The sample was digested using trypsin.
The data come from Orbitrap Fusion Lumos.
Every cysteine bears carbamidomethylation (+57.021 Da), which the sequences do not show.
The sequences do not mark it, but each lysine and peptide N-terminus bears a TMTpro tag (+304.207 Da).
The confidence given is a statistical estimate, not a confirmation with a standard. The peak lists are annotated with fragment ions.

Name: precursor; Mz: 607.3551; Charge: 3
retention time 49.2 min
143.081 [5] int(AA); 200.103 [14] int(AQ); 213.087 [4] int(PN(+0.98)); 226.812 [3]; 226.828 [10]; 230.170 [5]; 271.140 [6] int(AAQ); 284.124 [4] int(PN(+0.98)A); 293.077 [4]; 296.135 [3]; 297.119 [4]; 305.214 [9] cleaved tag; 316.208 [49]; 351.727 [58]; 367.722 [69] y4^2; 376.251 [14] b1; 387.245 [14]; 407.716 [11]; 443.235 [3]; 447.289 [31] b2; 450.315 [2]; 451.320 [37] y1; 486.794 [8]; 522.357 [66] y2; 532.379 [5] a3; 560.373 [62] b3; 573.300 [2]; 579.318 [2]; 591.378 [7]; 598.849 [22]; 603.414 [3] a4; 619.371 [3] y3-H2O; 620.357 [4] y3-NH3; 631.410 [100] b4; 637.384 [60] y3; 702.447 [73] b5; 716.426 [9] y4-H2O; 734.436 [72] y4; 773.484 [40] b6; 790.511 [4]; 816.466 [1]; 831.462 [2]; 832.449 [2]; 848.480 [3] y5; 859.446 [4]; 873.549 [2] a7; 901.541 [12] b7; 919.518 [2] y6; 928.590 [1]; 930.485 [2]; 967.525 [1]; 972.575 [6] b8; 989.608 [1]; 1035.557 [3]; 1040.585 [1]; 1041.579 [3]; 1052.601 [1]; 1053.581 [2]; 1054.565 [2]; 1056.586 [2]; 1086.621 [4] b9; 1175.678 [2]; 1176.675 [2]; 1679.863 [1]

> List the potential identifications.
AAIAAAQANPN(+0.98)AK (confidence 99%)

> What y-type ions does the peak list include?
y1, y2, y3, y4, y5 and y6.

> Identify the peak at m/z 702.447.
m/z 702.447 = b5; the first 5 residues (AAIAA), charge 1+.

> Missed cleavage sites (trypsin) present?
None present.